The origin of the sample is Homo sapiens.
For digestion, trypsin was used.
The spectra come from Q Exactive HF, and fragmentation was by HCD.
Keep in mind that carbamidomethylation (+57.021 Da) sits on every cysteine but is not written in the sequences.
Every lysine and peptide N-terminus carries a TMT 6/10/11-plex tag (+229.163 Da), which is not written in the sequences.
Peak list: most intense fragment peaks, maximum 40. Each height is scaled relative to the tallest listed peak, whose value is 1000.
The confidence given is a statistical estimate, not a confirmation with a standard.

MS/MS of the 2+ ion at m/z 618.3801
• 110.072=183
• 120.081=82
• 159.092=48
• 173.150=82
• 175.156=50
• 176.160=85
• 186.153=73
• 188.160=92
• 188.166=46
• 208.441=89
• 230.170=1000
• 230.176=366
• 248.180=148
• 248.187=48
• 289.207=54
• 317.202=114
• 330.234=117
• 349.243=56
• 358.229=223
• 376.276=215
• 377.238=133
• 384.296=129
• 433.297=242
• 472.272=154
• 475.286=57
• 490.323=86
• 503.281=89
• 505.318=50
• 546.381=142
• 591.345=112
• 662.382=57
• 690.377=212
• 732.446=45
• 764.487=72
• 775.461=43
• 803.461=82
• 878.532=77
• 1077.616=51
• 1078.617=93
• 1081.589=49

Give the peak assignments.
* 230.170 = cleaved tag
* 433.297 = y2
* 358.229 = b1
* 376.276 = y1
* 690.377 = b4
* 472.272 = b2
* 546.381 = y3
* 330.234 = a1
* 591.345 = a3
* 803.461 = b5
* 120.081 = Imm-F
* 878.532 = y6
* 764.487 = y5
* 662.382 = a4
* 775.461 = a5

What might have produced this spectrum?
- QNFALGK	98%

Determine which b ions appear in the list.
b1, b2, b4 and b5.